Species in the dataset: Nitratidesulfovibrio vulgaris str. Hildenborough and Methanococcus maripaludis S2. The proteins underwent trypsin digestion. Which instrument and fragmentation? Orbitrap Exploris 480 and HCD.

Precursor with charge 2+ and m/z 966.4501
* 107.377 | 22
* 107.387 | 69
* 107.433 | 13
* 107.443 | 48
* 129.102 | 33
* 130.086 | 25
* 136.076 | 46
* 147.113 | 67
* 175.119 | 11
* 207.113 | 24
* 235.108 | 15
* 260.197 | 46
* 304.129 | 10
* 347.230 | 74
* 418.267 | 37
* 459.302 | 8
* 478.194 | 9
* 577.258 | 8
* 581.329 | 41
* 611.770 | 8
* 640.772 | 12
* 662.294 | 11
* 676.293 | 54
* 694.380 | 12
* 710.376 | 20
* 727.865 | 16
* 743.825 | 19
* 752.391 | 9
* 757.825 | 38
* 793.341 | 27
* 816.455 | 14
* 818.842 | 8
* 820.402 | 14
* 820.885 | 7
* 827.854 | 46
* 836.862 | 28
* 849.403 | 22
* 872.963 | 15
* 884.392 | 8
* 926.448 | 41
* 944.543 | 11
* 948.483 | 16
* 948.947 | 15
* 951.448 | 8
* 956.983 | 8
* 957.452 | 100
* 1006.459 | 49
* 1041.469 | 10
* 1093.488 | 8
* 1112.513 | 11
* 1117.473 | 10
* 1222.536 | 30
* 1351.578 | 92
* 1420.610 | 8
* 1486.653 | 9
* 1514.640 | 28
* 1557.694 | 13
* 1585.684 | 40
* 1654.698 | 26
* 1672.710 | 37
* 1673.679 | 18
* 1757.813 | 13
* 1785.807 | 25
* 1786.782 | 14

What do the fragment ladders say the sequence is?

The precursor at m/z 966.4501 with charge 2+ has a neutral mass of 1930.886 Da.

With water plus a proton (19.018) as the starting point, the y ladder from the C-terminus reads:
y1 147.113: +128.095 = K
y2 260.197: +113.084 = L/I
y3 347.230: +87.033 = S
y4 418.267: +71.037 = A
y5 581.329: +163.062 = Y
y6 710.376: +129.047 = E
y8 926.448: +216.072 = a mass that would fit D + T, or E + S
y9 1041.469: +115.021 = D
y10 1112.513: +71.044 = A
From the end of the y ladder to the whole peptide (MH+): 819.38 = an unread stretch

Stepping through the b ions from the N-terminus, beginning from a proton (1.007):
b2 235.108: +234.101 = a mass that would fit A + Y, or F + S, or H + P
b? 478.194: +243.086 = a mass that would fit D + Q, or E + N, or G + W
b? 577.258: +99.064 = V
b? 820.402: +243.144 = a mass that would fit R + S
b? 1006.459: +186.057 = a mass that would fit A + D, or E + G
b? 1093.488: +87.029 = S
b? 1222.536: +129.048 = E
b? 1351.578: +129.042 = E
b? 1514.640: +163.062 = Y
b? 1585.684: +71.044 = A
b? 1672.710: +87.026 = S
b? 1785.807: +113.097 = L/I
Step from the last b ion to MH+ less water: 128.08 = K

Result: <gap 234.101><gap 243.086>V<gap 243.144>ADSEEYASLK, incomplete where a mass is shown. Any L could be I.

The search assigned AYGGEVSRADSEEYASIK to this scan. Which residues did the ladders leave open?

The gap of 234.101 is AY, calculated 234.100.
The gap of 243.086 is GGE, calculated 243.086.
The gap of 243.144 is SR, calculated 243.133.
The peptide's calculated mass is 1930.891 Da.

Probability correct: 0.90
Annotation: 957.452 p-H2O 2+, 1351.578 b13, 347.230 y3, 147.113 y1, 676.293 b13 2+, 1006.459 b10, 136.076 imm Y, 827.854 b16-H2O 2+, 260.197 y2, 581.329 y5, 926.448 y8, 1585.684 b15, 757.825 b14 2+, 418.267 y4, 1672.710 b16, 129.102 y1-H2O, 1222.536 b12, 836.862 b16 2+, 1514.640 b14, 793.341 b15 2+, 1654.698 b16-H2O, 1785.807 b17, 130.086 y1-NH3, 207.113 a2, 849.403 y16 2+, 710.376 y6, 727.865 y13 2+, 235.108 b2, 820.402 b8, 1557.694 a15, 1112.513 y10, 1041.469 y9, 1486.653 a14, 478.194 b5, 1093.488 b11, 611.770 b12 2+, 884.392 b17-H2O 2+, 577.258 b6